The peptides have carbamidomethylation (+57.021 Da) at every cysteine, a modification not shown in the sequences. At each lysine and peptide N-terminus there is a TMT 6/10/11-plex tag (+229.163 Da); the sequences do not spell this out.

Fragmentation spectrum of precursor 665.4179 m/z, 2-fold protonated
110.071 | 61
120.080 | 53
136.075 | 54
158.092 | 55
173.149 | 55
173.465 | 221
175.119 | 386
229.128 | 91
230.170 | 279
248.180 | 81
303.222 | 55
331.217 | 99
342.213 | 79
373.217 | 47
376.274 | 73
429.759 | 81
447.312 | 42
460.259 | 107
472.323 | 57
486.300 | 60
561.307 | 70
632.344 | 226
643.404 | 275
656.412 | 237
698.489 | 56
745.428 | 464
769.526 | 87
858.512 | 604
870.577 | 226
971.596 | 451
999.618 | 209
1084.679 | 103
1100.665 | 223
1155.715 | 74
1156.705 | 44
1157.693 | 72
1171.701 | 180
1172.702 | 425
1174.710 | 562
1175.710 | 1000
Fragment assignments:
| m/z | ion |
|---|---|
| 175.119 | y1 |
| 472.323 | y4 |
| 698.489 | y6 |
| 769.526 | y7 |
| 870.577 | y8 |
| 999.618 | y9 |
| 331.217 | b1 |
| 460.259 | b2 |
| 561.307 | b3 |
| 632.344 | b4 |
| 745.428 | b5 |
| 858.512 | b6 |
| 971.596 | b7 |
| 1084.679 | b8 |
| 1155.715 | b9 |
| 158.092 | y1-NH3 |
| 229.128 | y2-NH3 |
| 342.213 | y3-NH3 |
| 303.222 | a1 |
| 656.412 | precursor-H2O^2 |
| 230.170 | cleaved tag |
Interpretation: TETALLLLAR, probability 0.99
Chemical formula: C57[13C]4H109N14[15N]O17
Calculated mass: 1328.8230 Da
Mass error: -1.3 ppm
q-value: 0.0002
Protein: Calcium-transporting ATPase (CTHT_0042900, G0SAN4)
Species: Chaetomium thermophilum
Stretches of unproven order: none

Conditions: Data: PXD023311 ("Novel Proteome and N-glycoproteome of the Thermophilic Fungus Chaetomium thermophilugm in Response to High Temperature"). The sample is from Thermochaetoides thermophila. Recorded for this sample: strain: CGMCC 3.17990; material: mycelium; medium: CCM medium; time: 3 days growth; temperature: 30, 50 and 55 °C mixed in one TMT set; fraction: 3. Digest: trypsin. Instrument: Q Exactive Plus (fragmentation by HCD).